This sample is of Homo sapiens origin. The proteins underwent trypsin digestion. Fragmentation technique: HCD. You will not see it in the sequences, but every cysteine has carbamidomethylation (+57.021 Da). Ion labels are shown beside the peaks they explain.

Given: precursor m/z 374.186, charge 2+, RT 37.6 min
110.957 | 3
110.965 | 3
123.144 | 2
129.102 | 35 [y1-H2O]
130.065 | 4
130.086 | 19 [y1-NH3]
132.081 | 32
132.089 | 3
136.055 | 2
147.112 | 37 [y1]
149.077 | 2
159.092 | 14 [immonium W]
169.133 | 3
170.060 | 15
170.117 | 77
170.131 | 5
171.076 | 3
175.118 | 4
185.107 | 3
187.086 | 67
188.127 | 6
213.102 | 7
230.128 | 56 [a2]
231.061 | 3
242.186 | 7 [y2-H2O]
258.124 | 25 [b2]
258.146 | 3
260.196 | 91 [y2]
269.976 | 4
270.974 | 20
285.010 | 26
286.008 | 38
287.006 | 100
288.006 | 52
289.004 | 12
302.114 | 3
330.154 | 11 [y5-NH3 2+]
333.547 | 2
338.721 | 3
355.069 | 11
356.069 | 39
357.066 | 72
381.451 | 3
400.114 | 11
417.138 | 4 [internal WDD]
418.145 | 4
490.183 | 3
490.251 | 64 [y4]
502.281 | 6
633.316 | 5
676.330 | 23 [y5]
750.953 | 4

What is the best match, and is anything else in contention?
AWDDLK, probability 90%